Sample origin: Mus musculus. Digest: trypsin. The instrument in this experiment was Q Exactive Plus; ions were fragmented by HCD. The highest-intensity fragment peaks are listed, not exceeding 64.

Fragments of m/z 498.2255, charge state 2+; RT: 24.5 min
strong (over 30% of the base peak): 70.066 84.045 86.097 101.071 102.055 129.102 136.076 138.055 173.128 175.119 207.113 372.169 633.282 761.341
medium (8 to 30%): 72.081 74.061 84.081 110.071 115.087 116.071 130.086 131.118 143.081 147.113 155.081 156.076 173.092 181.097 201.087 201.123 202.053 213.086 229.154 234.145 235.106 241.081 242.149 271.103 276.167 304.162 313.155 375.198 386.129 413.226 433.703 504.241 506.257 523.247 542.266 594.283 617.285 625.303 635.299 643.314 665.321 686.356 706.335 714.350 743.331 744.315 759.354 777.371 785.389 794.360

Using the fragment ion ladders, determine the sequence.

The precursor ion (m/z 498.2255, charge 2+) has a neutral mass of 994.436 Da.

Take water plus a proton (19.018) as the start and read the y series from the C-terminus:
y1 175.119: +156.101 = R
y2 304.162: +129.043 = E
y3 375.198: +71.036 = A
y4 504.241: +129.043 = E
y5 633.282: +129.041 = E
y6 761.341: +128.059 = Q
Beyond the last y ion, up to the whole peptide (MH+): 234.10 = possibly A + Y, or F + S, or H + P

That gives {234.10}QEEAER; these steps do not settle the rest.

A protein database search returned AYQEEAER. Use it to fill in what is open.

234.10 Da is AY, whose residues add up to 234.100.
Calculated mass 994.436 Da; observed 994.436 Da.

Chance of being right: 0.99
Identified fragments: y1 175.12, y2 304.16, y3 375.20, y4 504.24, y5 633.28, y6 761.34, b2 235.11, y6-18 743.33, y6-17 744.32, y6-18^2 372.17, a2 207.11, immonium E-18 84.05, immonium Q 101.07, immonium E 102.06, immonium Y 136.08